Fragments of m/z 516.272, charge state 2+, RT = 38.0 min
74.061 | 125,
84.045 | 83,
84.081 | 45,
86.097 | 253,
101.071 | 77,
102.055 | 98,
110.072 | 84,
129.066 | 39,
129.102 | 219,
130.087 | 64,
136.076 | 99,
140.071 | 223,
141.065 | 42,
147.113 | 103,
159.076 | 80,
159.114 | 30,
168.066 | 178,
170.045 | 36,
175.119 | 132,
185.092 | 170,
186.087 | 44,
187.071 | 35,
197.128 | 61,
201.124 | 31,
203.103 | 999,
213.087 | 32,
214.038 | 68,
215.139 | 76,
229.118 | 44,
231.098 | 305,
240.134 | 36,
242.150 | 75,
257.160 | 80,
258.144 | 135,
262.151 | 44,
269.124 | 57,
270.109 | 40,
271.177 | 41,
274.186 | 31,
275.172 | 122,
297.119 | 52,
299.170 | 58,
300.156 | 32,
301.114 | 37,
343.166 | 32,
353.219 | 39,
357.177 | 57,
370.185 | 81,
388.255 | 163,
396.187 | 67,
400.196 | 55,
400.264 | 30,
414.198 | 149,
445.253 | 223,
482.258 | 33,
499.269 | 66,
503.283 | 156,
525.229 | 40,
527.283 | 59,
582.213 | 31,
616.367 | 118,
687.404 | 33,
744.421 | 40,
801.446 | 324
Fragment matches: y1 = 147.113, y2 = 275.172, y3 = 388.255, y4 = 503.283, y5 = 616.367, y6 = 687.404, y7 = 744.421, y8 = 801.446, b2 = 231.098, y1-H2O = 129.102, y1-NH3 = 130.087, y2-H2O = 257.160, y2-NH3 = 258.144, b2-H2O = 213.087, b3-H2O = 270.109, a1 = 74.061, a2 = 203.103, internal-GA = 129.066, internal-EG-CO = 159.076, internal-GGA = 186.087, internal-EG = 187.071, internal-LD-CO = 201.124, internal-LD = 229.118, internal-LQ = 242.150, internal-GGAL = 299.170, internal-ALD = 300.156, internal-DLQ = 357.177, E-H2O immonium = 84.045, K-NH3 immonium = 84.081, L/I immonium = 86.097, Q immonium = 101.071, E immonium = 102.055
Rank 1: TEGGALDLQK
Estimated probability: 99%
Molecular formula: C43H74N12O17; Calculated monoisotopic mass: 1030.5295 Da; Cleavages seen: 8 of 9

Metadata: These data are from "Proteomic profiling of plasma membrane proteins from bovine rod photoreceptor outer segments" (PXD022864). The study's record names Bos taurus and Mus musculus. Proteins were digested with trypsin. Fragment spectra were generated by HCD and measured on Q Exactive HF.